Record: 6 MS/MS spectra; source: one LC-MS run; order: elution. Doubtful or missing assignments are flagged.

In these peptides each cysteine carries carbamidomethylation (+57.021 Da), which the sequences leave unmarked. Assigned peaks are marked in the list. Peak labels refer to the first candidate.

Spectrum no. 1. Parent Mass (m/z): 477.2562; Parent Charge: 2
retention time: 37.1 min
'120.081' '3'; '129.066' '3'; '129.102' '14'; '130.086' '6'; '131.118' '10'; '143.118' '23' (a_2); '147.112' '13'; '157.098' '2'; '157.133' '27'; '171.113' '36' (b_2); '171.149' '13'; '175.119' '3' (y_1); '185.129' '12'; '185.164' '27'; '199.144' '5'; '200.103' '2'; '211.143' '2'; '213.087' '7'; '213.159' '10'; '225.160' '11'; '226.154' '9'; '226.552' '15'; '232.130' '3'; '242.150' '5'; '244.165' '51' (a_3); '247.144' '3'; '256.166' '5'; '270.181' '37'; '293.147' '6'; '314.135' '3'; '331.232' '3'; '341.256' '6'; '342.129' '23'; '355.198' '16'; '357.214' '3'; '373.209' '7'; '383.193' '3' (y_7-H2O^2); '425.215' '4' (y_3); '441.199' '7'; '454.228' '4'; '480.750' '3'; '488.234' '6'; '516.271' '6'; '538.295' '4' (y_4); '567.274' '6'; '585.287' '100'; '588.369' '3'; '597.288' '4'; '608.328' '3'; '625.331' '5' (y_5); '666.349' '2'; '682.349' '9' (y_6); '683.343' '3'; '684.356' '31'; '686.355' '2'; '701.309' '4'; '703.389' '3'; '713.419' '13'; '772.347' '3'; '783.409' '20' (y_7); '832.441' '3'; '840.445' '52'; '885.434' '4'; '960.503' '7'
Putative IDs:
  GLTGSLYSR (0.85)
Backbone bonds with an ion: 6 of 8; Species: Fervidobacterium pennivorans; Precursor neutral mass: 952.498 Da

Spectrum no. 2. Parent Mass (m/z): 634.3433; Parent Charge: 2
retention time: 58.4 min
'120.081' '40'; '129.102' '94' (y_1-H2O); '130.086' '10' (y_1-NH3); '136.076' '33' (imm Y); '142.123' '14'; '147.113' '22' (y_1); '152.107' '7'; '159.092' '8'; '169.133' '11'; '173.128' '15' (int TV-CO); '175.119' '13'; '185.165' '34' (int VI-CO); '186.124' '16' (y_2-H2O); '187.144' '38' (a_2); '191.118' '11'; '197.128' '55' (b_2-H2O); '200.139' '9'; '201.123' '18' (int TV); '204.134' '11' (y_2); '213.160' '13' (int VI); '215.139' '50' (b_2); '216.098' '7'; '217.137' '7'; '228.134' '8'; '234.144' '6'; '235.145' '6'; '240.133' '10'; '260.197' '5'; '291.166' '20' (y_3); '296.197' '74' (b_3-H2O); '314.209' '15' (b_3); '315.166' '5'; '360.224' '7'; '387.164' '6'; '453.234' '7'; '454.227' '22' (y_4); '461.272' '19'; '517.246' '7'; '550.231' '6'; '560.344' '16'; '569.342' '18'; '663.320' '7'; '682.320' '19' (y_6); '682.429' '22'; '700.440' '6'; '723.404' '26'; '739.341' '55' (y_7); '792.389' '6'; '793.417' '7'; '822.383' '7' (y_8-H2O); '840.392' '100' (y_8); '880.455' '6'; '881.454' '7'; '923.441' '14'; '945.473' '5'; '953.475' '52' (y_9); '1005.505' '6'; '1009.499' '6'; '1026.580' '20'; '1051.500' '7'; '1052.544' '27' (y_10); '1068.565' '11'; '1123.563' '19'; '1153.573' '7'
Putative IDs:
  LTVITGPMYSGK at M+1 (0.99)
Backbone bonds with an ion: 9 of 11; Species: Fervidobacterium pennivorans; Precursor neutral mass: 1266.672 Da (M+1 peak)

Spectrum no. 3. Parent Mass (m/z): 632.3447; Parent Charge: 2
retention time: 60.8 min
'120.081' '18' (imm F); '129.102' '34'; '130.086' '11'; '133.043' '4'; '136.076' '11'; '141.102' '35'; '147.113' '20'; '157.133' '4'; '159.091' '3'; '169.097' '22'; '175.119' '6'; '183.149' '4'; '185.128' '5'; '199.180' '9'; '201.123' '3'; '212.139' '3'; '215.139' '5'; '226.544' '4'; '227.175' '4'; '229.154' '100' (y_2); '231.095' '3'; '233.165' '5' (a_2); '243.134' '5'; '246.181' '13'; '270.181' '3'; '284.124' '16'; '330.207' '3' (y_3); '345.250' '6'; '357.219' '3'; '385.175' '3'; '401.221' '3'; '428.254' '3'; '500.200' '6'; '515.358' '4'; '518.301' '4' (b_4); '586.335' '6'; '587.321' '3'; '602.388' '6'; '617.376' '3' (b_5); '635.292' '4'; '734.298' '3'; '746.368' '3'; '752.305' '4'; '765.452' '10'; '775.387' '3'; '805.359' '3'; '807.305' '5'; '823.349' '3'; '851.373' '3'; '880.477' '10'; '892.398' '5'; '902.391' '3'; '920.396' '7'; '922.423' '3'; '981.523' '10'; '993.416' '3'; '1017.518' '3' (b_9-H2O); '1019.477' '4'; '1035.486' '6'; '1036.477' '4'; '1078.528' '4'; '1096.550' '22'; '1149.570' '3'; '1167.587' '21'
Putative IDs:
  LFKEVTESTPL (0.45)
Precursor neutral mass: 1262.675 Da

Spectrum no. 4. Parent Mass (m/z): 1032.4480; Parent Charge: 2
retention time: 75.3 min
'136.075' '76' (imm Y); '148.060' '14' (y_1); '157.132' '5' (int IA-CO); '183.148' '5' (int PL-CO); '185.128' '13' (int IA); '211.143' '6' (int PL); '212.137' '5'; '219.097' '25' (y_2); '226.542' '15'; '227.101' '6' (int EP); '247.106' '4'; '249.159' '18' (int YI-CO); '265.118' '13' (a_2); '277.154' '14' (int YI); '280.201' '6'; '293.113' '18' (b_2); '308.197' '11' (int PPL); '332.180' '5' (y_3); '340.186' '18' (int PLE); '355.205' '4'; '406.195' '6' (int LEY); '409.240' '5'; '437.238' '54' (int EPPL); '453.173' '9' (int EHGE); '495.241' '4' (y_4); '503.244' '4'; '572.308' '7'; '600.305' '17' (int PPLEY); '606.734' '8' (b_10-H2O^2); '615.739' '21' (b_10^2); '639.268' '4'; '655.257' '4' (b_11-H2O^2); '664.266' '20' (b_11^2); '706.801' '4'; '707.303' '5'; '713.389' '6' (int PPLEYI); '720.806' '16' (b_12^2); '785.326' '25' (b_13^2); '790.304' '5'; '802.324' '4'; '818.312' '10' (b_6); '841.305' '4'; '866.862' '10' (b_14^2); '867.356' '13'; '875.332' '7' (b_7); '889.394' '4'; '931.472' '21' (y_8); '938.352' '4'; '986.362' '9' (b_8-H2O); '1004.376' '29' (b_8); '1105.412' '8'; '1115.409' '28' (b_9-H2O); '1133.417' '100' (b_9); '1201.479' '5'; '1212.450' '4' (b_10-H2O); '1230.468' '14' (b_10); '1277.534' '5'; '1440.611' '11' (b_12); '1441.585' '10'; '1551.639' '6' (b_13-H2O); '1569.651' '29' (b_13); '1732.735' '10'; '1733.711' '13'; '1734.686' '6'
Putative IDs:
  EYMQEHGEEPPLEYIAE (0.99)
Backbone bonds with an ion: 12 of 16; Species: Fervidobacterium pennivorans; Precursor neutral mass: 2062.881 Da

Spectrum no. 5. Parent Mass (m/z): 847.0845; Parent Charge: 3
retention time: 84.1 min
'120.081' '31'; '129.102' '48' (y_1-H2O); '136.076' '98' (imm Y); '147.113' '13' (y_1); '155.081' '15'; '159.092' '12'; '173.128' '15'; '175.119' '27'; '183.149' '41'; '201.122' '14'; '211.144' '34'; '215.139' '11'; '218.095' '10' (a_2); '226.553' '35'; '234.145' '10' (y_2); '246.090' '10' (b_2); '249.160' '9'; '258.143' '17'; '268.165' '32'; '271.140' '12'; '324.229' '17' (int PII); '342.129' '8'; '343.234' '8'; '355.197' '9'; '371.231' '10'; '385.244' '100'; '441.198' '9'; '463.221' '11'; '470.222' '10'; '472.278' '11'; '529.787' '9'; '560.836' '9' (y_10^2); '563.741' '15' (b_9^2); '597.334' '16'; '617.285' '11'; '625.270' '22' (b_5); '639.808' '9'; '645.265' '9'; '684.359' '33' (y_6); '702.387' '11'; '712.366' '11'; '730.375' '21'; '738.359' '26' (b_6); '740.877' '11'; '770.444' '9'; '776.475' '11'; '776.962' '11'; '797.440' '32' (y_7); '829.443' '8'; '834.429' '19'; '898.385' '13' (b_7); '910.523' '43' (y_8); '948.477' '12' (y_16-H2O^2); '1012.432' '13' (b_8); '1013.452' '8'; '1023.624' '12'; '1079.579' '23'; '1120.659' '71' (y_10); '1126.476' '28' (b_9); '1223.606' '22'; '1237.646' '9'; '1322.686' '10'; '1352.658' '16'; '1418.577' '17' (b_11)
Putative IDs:
  NMLHEICNNYEPIIISYTVSK at M+1 (0.99)
Backbone bonds with an ion: 12 of 20; Species: Fervidobacterium pennivorans; Precursor neutral mass: 2538.232 Da (M+1 peak)

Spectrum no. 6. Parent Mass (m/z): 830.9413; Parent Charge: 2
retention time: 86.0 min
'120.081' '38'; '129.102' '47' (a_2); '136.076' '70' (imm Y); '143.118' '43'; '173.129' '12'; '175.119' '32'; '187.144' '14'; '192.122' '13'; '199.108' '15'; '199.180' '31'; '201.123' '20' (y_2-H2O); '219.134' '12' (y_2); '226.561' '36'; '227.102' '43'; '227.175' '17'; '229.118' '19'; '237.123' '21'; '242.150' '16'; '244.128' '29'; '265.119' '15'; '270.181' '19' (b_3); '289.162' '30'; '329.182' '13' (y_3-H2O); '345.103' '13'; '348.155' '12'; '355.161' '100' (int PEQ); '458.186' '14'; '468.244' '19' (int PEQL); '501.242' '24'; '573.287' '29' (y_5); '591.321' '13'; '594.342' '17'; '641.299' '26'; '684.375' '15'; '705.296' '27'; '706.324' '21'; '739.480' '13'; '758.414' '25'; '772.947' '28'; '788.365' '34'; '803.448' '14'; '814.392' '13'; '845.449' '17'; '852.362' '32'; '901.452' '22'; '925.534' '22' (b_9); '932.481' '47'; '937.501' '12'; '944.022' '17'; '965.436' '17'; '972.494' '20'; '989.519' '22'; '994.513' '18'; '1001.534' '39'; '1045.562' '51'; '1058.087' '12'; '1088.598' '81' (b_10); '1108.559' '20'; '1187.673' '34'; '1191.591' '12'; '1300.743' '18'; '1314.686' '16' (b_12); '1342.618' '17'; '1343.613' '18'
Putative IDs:
  VGLLDKIDAYPEQLS (0.85)
Backbone bonds with an ion: 5 of 14; Species: Fervidobacterium pennivorans; Precursor neutral mass: 1659.868 Da

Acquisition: Material from Fervidobacterium pennivorans DSM 9078 was analysed. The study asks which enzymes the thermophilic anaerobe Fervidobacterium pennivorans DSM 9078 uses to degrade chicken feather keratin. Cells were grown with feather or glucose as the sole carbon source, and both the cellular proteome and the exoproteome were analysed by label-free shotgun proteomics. Sample conditions: strain: DSM 9078; genome: CP003260. Proteins were cut into peptides with trypsin. Instrument for these spectra: Orbitrap Exploris 480.